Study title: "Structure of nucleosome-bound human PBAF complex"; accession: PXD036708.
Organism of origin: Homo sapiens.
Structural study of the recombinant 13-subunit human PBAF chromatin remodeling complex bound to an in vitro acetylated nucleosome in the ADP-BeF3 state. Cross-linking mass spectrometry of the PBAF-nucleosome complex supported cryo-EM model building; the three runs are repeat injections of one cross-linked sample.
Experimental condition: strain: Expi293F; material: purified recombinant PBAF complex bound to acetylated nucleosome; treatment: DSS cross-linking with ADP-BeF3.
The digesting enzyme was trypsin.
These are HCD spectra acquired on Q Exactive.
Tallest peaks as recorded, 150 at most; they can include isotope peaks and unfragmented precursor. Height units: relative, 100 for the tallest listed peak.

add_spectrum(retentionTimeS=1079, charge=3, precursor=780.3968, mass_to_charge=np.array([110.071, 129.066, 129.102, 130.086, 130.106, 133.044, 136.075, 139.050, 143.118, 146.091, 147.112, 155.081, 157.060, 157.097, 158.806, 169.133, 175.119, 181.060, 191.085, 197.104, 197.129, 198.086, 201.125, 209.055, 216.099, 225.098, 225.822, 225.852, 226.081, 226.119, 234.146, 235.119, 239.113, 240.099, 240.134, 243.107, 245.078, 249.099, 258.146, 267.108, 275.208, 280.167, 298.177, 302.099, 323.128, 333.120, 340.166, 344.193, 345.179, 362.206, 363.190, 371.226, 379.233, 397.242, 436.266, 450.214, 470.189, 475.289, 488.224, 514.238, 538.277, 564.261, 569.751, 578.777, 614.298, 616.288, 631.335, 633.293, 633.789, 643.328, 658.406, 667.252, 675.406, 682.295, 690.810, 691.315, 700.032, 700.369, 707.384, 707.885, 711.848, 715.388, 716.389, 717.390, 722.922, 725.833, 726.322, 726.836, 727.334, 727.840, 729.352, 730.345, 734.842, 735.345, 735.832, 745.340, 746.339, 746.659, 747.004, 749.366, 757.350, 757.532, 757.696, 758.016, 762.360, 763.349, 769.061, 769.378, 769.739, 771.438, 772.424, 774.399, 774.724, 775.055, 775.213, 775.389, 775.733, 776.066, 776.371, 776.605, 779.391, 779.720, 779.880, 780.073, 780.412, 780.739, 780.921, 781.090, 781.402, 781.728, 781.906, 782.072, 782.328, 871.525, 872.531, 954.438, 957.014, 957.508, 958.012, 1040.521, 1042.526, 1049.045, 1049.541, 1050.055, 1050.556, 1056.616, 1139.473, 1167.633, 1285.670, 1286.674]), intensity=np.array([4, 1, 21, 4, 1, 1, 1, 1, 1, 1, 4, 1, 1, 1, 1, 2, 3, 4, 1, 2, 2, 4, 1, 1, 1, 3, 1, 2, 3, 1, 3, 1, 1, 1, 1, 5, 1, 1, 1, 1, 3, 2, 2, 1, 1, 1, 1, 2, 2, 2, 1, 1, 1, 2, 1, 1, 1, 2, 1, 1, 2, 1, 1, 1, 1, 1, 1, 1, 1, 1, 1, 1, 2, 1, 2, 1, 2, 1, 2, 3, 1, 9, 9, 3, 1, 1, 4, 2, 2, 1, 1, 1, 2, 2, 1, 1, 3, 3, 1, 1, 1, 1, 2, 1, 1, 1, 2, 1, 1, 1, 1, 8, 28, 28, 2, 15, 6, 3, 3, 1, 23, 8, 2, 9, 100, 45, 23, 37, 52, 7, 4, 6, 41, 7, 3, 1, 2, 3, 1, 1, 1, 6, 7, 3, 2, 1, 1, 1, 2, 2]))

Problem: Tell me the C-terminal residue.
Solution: Lysine (K)

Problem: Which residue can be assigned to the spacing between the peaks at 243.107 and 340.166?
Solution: The spacing comes out at 97.059. That corresponds to proline (P), residue mass 97.053.

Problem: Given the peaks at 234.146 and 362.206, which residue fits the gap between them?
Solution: Observed 128.060, residue mass 128.059, matched to glutamine (Q).

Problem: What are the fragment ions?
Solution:
147.112 → y(1) +K
234.146 → y(2) +S
362.206 → y(3) +Q
475.289 → y(4) +I
675.406 → y(6) +TV
871.525 → y(8) +PV
436.266 → y(8)(2+)
1056.616 → y(10) +NA
957.014 → y(17)(2+)
1049.045 → y(19)(2+) +PS
243.107 → b(2) +QN
340.166 → b(3) +P
762.360 → b(7)
450.214 → b(8)(2+) +H
514.238 → b(9)(2+) +Q
734.842 → b(13)(2+)
129.102 → y(1)-H2O
130.086 → y(1)-NH3
344.193 → y(3)-H2O
345.179 → y(3)-NH3
379.233 → y(7)-NH3(2+)
1167.633 → y(11)-NH3
1040.521 → y(19)-NH3(2+)
225.098 → b(2)-H2O
226.081 → b(2)-NH3
745.340 → b(7)-NH3
569.751 → b(10)-NH3(2+)
633.293 → b(11)-H2O(2+)
633.789 → b(11)-NH3(2+)
690.810 → b(12)-NH3(2+)
725.833 → b(13)-H2O(2+)
726.322 → b(13)-NH3(2+)
774.399 → parent-H2O(3+)
774.724 → parent-NH3(3+)
280.167 → internal-PVT-H2O
298.177 → internal-PVT
110.071 → imm. H
130.106 → y(1)-H2O 13C
691.315 → b(12)-NH3(2+) 13C
735.345 → b(13)(2+) 13C
775.055 → parent-NH3(3+) 13C
775.389 → parent-NH3(3+) 13C2
872.531 → y(8) 13C
957.508 → y(17)(2+) 13C
958.012 → y(17)(2+) 13C2
1049.541 → y(19)(2+) 13C

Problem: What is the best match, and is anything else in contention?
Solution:
1. QNPSPHTHQQQNAPVTVIQSK	99%

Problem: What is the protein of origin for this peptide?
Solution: AT-rich interactive domain-containing protein 2 (ARID2, Q68CP9), residues 686 to 706.

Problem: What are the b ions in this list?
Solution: b2, b3, b7, b8, b9 and b13.

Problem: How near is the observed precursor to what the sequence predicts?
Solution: Calculated m/z 780.3999 implies an error of -3.9 ppm.